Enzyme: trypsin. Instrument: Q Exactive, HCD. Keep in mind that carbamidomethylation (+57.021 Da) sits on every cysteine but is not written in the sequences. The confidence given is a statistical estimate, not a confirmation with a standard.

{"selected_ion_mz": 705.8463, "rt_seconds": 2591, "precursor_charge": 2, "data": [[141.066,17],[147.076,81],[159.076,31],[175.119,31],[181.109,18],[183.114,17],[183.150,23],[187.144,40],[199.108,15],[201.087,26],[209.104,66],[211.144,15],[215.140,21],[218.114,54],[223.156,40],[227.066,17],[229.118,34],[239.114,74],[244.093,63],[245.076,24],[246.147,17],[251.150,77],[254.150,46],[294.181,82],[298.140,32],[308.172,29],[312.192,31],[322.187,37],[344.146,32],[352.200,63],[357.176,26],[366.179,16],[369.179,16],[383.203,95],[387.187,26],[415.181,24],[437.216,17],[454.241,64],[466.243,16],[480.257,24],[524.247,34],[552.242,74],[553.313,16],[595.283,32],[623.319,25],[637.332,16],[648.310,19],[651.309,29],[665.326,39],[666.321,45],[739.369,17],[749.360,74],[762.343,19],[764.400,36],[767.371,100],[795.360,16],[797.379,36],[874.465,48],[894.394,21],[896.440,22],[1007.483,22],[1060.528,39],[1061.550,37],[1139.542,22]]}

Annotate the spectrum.
383.203: y3 | 454.241: y4 | 254.150: b3-H2O | 665.326: y6-NH3 | 322.187: internal AHI | 797.379: y7 | 229.118: y2-NH3 | 344.146: internal VDE | 159.076: b2 | 308.172: internal VAH | 357.176: internal IDQ | 387.187: b4 | 415.181: internal DEVA | 896.440: y8 | 1007.483: y9-NH3 | 1139.542: y10 | 141.066: b2-H2O | 246.147: y2 | 437.216: y4-NH3 | 369.179: b4-H2O | 553.313: y5 | 366.179: y3-NH3

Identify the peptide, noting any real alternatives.
GTIDQVDEVAHIN (very strong)

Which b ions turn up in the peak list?
b2 and b4.